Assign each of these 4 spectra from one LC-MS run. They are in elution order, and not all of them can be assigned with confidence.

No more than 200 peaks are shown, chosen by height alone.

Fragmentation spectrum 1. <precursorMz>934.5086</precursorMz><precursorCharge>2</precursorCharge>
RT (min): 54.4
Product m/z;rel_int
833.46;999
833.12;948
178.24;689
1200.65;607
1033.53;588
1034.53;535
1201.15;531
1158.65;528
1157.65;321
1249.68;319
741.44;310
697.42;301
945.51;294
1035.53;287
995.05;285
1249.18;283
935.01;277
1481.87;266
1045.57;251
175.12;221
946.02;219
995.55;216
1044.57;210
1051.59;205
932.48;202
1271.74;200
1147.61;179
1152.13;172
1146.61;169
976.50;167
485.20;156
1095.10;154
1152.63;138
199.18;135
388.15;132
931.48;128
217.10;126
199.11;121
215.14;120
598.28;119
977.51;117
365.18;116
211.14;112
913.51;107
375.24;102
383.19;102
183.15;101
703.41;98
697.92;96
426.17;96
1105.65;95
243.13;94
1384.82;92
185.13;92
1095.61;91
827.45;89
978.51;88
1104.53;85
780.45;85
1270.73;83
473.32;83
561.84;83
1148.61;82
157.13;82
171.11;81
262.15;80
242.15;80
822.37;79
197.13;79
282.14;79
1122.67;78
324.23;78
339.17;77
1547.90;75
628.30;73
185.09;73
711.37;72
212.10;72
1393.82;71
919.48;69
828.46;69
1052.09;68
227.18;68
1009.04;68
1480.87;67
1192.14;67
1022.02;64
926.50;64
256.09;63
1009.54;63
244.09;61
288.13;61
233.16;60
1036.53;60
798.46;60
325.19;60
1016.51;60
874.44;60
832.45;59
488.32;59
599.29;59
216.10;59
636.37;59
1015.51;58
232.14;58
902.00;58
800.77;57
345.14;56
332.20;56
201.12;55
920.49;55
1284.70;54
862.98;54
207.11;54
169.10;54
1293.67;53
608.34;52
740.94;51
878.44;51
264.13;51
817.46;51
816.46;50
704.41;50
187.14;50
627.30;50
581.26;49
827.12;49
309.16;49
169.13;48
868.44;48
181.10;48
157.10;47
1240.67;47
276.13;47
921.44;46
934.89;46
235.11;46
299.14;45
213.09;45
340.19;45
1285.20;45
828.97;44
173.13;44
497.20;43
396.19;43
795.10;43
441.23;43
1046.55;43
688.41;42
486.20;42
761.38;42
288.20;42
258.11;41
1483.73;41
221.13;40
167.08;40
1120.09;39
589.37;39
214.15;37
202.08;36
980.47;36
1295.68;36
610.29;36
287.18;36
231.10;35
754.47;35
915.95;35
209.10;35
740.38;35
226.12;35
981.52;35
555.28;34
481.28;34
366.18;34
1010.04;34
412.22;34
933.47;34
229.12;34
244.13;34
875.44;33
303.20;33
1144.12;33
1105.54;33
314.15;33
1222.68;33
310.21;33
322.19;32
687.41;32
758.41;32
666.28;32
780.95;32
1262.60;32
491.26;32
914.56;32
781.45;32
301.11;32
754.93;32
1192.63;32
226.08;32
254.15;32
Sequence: [+43.0058]-TENPLILIDEVDKIGR
Confidence in the match: 40%
Other contenders: none in contention
Precursor neutral mass: 1867.003 Da
Peak identities:
  175.12 y1
  232.14 y2
  256.09 b2-H2O
  388.15 b3
  473.32 y4
  485.20 b4
  486.20 b4 iso1
  581.26 b5-NH3
  598.28 b5
  599.29 b5 iso1
  687.41 y6
  711.37 b6
  740.94 y13++
  816.46 y7
  817.46 y7 iso1
  931.48 y8
  1044.57 y9
  1045.57 y9 iso1
  1157.65 y10
  1270.73 y11
  1480.87 y13

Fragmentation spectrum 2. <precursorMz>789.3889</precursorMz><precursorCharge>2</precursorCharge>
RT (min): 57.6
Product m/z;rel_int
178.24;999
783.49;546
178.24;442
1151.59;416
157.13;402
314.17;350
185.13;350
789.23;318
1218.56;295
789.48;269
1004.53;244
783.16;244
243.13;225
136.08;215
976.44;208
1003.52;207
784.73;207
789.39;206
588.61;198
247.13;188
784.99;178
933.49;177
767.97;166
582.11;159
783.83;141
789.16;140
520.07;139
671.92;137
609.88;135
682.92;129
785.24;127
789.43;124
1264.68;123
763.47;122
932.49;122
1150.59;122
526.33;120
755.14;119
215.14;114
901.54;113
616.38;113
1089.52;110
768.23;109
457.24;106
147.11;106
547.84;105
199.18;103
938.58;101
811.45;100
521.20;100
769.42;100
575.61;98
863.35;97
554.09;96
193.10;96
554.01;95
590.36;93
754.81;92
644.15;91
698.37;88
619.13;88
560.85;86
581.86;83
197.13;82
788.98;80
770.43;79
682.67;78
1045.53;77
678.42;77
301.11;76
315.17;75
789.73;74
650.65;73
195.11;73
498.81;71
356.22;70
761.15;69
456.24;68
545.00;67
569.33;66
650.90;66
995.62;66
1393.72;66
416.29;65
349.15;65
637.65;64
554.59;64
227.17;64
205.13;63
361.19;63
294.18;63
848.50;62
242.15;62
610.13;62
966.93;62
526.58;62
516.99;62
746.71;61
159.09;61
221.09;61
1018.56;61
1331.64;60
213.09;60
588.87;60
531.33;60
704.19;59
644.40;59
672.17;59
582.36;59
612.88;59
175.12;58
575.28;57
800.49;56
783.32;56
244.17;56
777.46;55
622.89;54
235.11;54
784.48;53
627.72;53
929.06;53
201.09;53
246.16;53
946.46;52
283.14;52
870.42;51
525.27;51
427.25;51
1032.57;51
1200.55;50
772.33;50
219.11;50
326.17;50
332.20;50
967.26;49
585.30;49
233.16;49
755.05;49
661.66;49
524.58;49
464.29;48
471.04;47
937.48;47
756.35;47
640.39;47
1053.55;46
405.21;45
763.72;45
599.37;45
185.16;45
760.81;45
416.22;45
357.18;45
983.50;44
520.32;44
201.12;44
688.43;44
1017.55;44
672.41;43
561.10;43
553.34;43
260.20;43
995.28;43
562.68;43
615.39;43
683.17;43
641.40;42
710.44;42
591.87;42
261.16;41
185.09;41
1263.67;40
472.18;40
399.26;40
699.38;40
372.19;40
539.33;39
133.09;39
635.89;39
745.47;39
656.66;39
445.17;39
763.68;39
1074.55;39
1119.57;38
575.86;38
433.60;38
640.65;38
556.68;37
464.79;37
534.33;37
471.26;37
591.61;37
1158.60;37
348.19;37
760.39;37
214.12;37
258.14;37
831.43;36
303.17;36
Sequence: GYQGDPSSALLELLD
Confidence in the match: 85%
Other contenders: none in contention
Monoisotopic mass: 1576.7621 Da
Explained intensity: 9%
Species: Homo sapiens
Precursor neutral mass: 1576.763 Da
Peak identities:
  136.08 Y immonium
  193.10 a2
  221.09 b2
  247.13 y2
  349.15 b3
  521.20 b5
  789.39 precursor++
  863.35 b9
  976.44 b10
  1089.52 b11
  1200.55 b12-H2O
  1218.56 b12
  1331.64 b13

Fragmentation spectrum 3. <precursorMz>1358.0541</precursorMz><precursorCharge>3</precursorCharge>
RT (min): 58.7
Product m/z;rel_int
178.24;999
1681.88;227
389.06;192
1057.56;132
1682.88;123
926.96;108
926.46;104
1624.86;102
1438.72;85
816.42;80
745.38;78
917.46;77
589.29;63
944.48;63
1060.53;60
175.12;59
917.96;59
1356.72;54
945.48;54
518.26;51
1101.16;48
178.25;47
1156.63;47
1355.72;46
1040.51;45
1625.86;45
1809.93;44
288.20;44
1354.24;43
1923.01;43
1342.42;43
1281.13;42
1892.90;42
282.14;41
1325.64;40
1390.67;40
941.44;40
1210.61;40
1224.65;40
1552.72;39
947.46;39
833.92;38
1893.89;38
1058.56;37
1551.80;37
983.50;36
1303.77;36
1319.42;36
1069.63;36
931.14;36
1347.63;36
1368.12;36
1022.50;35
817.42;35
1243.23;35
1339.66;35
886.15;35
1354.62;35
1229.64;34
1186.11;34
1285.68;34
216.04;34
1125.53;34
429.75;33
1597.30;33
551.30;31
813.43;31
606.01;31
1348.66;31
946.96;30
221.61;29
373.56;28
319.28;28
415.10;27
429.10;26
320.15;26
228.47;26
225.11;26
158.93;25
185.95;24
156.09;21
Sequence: ELQNQGRDVGLEVLDNALLALQGPTAAQVLQAGVADDLR at M+1
Confidence in the match: 95%
Other contenders: none in contention
Monoisotopic mass: 4070.1396 Da
Explained intensity: 43%
Species: Homo sapiens
Precursor neutral mass: 4071.140 Da (M+1 peak)
Peak identities:
  175.12 y1
  288.20 y2
  518.26 y4
  589.29 y5
  745.38 y7
  816.42 y8
  817.42 y8 iso1
  833.92 b15++
  917.46 b17-H2O++
  917.96 b17-H2O++ iso1
  926.46 b17++
  926.96 b17++ iso1
  941.44 b8
  944.48 y9
  945.48 y9 iso1
  1022.50 b9-H2O
  1040.51 b9
  1057.56 y10
  1058.56 y10 iso1
  1156.63 y11
  1210.61 b11
  1339.66 b12
  1355.72 y13
  1356.72 y13 iso1
  1438.72 b13
  1551.80 b14
  1624.86 y16
  1625.86 y16 iso1
  1681.88 y17
  1682.88 y17 iso1
  1809.93 y18
  1923.01 y19

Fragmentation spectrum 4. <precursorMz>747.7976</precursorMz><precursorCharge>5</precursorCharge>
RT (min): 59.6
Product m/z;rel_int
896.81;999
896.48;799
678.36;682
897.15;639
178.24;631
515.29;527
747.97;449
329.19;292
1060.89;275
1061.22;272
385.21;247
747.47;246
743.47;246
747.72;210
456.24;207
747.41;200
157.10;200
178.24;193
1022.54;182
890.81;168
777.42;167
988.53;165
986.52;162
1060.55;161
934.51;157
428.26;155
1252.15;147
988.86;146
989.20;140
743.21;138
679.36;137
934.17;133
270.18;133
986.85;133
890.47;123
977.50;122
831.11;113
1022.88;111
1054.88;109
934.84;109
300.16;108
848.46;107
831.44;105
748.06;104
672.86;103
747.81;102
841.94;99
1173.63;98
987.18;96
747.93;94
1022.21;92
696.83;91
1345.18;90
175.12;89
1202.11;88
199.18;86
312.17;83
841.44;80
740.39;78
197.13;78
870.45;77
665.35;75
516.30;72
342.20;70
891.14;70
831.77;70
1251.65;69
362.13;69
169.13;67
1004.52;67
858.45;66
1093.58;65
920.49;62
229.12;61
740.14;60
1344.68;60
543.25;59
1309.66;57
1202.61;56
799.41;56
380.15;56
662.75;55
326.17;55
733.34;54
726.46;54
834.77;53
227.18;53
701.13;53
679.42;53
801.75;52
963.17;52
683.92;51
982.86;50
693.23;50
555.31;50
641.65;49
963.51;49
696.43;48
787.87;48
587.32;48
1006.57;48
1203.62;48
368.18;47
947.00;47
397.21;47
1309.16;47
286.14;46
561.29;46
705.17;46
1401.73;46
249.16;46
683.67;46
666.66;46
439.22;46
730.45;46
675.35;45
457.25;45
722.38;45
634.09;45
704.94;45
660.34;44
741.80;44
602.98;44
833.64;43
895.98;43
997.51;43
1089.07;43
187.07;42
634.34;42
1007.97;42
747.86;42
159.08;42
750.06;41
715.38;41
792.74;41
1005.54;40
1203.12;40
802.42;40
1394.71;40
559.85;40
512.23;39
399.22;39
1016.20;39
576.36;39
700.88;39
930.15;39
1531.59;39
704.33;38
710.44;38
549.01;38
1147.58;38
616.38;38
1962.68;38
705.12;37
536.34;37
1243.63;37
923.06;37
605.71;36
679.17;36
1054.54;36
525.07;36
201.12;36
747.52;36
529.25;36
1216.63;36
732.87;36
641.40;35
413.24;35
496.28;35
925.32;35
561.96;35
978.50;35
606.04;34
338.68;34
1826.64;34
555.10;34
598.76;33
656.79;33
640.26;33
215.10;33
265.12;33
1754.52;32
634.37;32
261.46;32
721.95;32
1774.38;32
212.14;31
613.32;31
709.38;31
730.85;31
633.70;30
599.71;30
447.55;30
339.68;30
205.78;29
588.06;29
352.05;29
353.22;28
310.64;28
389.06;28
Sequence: SIAAMLELSSIGGGGRAARRPPEGHPTPRPASPEPGR at M+2
Confidence in the match: 60%
Other contenders: none in contention
Precursor neutral mass: 3733.952 Da (M+2 peak)
Peak identities:
  175.12 y1
  201.12 b2
  312.17 y3-NH3
  329.19 y3
  561.29 y16+++
  587.32 b6
  841.44 y16++
  841.94 y16++ iso1
  1147.58 y11-NH3
  1173.63 b12
  1243.63 y12-H2O
  1252.15 y24++
  1309.16 y26++
  1309.66 y26++ iso1
  1344.68 b15

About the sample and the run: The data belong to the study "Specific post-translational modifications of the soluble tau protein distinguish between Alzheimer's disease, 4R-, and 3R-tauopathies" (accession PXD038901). The biological material was derived from Homo sapiens. Protein digestion was performed with trypsin. The peptide ions were fragmented by HCD; the mass spectrometer was Orbitrap Fusion Lumos.